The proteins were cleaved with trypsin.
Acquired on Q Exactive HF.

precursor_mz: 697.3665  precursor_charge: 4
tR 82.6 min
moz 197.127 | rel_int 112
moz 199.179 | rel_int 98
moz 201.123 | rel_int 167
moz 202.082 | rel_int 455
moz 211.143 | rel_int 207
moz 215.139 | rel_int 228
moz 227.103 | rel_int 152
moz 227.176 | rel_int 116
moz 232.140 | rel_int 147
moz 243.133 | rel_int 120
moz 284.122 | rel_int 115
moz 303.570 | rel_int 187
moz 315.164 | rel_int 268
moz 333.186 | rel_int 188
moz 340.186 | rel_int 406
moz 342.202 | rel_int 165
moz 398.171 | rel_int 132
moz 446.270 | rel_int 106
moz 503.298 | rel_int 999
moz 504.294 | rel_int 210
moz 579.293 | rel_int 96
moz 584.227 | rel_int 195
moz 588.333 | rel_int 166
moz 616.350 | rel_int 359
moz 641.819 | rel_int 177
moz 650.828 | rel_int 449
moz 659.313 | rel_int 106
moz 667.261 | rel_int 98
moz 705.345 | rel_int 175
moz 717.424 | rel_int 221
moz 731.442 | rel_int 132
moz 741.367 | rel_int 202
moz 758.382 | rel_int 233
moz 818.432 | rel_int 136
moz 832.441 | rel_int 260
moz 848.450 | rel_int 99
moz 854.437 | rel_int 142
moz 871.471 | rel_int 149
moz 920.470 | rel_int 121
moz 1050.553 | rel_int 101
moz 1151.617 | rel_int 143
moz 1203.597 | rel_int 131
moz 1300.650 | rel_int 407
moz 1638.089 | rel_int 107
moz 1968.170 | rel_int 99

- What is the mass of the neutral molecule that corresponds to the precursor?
  In daltons, 2785.437, from (m/z − 1.00728) × 4.

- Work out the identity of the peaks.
  - y2+, 232.140
- y3+, 333.186
- y4+, 446.270
- y5+, 503.298
- y7+, 717.424
- y8+, 832.441
- y12+, 1203.597
- y13+, 1300.650
- y13++, 650.828
- b2+, 202.082
- b3+, 315.164
- b7+, 659.313
- b8+, 758.382
- b9+, 871.471
- y13-H2O++, 641.819
- b8-NH3+, 741.367
- b9-NH3+, 854.437
- int TL-H2O, 197.127
- int IP, 211.143
- int TL, 215.139
- int LE, 243.133
- int PGE, 284.122
- int PLE, 340.186
- int PGENAD, 584.227

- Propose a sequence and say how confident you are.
  SNLVGMGVIPLEYLPGENADTLGLTGR - confident

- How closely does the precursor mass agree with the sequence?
  Taking 697.3653 as the calculated m/z, the error equals +1.7 ppm.

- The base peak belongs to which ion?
  m/z 503.298 is identified as y5+, representing the last 5 residues (GLTGR), charge 1+.